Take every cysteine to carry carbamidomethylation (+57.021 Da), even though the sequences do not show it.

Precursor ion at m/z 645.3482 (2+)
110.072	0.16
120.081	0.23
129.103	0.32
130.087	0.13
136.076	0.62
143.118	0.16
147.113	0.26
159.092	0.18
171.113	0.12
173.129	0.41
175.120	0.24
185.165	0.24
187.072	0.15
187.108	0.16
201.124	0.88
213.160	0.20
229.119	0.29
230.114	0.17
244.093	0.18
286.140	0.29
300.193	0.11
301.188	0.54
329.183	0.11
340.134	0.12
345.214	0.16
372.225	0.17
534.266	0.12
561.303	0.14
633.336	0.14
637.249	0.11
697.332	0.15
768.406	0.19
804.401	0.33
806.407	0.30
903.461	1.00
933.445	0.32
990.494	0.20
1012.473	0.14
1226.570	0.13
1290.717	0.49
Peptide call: VEGVSDFALAPGK (strong, 90%)
Mods: none
Molecular formula: C58H92N14O19
Calculated mass: 1288.6663 Da
Precursor mass error: +12.0 ppm
Intensity explained: 31%
Bonds covered: 5 of 12
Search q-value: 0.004
Protein match: Eukaryotic translation initiation factor 2A (SMACR_06419, A0A8S8ZIL4)
Residues: 172-184
Observed mass: 1288.682 Da
Stretches of unproven order: V1-E2, V4-L9, P11-G12
Fragment assignments:
110.072	0.16 = none
120.081	0.23 = imm F
129.103	0.32 = y1-H2O
130.087	0.13 = y1-NH3
136.076	0.62 = none
143.118	0.16 = none
147.113	0.26 = y1
159.092	0.18 = none
171.113	0.12 = none
173.129	0.41 = none
175.120	0.24 = none
185.165	0.24 = none
187.072	0.15 = none
187.108	0.16 = y2-NH3
201.124	0.88 = a2
213.160	0.20 = none
229.119	0.29 = b2
230.114	0.17 = none
244.093	0.18 = none
286.140	0.29 = b3
300.193	0.11 = none
301.188	0.54 = y3
329.183	0.11 = none
340.134	0.12 = none
345.214	0.16 = none
372.225	0.17 = y4
534.266	0.12 = none
561.303	0.14 = none
633.336	0.14 = none
637.249	0.11 = none
697.332	0.15 = none
768.406	0.19 = none
804.401	0.33 = none
806.407	0.30 = none
903.461	1.00 = none
933.445	0.32 = none
990.494	0.20 = none
1012.473	0.14 = none
1226.570	0.13 = none
1290.717	0.49 = none

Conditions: The biological material was derived from Sordaria macrospora. Peptides were produced with trypsin as the protease. Source instrument: Q Exactive HF. Multiply charged fragments may be listed at their singly charged m/z, since the data were charge-deconvoluted.